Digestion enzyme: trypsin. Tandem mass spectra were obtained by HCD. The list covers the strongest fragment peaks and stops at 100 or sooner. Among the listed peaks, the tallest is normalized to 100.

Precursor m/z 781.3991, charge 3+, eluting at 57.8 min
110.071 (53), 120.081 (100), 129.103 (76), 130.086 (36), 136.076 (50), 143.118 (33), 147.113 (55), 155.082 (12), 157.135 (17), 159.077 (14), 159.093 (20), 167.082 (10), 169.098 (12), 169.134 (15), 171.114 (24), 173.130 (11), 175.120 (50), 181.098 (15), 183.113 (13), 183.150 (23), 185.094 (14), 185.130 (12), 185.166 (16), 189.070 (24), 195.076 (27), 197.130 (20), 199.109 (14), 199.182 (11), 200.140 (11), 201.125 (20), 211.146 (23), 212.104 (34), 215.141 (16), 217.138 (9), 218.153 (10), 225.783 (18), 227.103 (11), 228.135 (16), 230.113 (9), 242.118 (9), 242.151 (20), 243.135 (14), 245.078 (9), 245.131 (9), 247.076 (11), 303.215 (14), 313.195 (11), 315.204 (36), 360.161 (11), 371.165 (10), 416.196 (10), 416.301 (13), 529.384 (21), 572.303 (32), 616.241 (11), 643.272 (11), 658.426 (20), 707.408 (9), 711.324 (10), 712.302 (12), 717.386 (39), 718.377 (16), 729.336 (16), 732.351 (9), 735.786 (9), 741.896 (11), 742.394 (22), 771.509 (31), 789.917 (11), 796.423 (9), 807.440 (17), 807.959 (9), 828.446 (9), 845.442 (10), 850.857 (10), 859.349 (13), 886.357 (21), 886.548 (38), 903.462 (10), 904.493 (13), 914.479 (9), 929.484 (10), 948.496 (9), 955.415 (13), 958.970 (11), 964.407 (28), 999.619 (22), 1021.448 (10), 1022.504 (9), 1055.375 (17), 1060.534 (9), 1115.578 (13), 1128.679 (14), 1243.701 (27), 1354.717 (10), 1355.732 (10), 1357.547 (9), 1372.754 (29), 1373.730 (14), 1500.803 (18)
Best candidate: NPSADMLLQEDELDLELIRK [99%]
PTMs: none; Chemical formula: C100H168N26O36S; Calculated mass: 2341.1835 Da; Error: -3.4 ppm; Bond coverage: 15 of 19; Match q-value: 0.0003; Order taken from the database: N1-P2, S3-M6
What each peak is: 147.113 [y1], 303.215 [y2], 416.301 [y3], 529.384 [y4], 658.426 [y5], 771.509 [y6], 886.548 [y7], 999.619 [y8], 1128.679 [y9], 1243.701 [y10], 1372.754 [y11], 1500.803 [y12], 807.440 [y13++], 212.104 [b2], 616.241 [b6], 729.336 [b7], 129.103 [y1-H2O], 130.086 [y1-NH3], 200.140 [y3-NH3++], 1354.717 [y11-H2O], 1355.732 [y11-NH3], 741.896 [y12-H2O++], 742.394 [y12-NH3++], 195.076 [b2-NH3], 711.324 [b7-H2O], 712.302 [b7-NH3], 360.161 [int(DML)]